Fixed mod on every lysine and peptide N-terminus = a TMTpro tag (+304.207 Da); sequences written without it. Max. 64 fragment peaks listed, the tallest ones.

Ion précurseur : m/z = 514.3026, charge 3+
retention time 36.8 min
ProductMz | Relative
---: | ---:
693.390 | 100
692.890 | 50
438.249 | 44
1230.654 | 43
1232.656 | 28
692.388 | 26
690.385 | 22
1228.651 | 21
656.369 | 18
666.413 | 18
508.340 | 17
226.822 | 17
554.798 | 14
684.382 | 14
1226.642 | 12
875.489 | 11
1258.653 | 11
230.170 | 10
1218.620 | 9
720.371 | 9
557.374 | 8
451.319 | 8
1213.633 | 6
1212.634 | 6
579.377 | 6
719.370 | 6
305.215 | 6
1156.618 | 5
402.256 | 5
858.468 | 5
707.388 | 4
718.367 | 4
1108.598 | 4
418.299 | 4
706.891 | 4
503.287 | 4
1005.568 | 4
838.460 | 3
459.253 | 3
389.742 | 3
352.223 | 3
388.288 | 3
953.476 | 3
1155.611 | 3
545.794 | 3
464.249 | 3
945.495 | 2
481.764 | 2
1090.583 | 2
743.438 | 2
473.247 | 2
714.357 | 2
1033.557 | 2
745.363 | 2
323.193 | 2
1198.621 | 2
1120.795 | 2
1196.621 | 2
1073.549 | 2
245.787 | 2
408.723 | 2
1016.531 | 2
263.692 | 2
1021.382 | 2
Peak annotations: 451.319 y_1+ +K, 508.340 y_2+ +G, 579.377 y_3+ +A, 666.413 y_4+ +S, 838.460 y_6+ +GN(+0.98), 418.299 b_1+ +L, 352.223 b_3++ +RE, 875.489 b_5+ +GN(+0.98), 438.249 b_5++, 481.764 b_6++ +S, 1033.557 b_7+ +A, 1090.583 b_8+ +G, 545.794 b_8++, 557.374 b_2-NH3+, 743.438 b_4-NH3+, 858.468 b_5-NH3+, 945.495 b_6-NH3+, 473.247 b_6-NH3++, 1016.531 b_7-NH3+, 1073.549 b_8-NH3+, 1005.568 a_7+, 305.215 whole tag
Match: LREGN(+0.98)SAGK, probability 0.98
PTMs: deamidation on N5; Matched intensity: 24%; Backbone bonds with an ion: 6 of 8; Measured neutral mass: 1539.886 Da

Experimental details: Protein digestion was performed with trypsin. Which instrument? Orbitrap Fusion Lumos.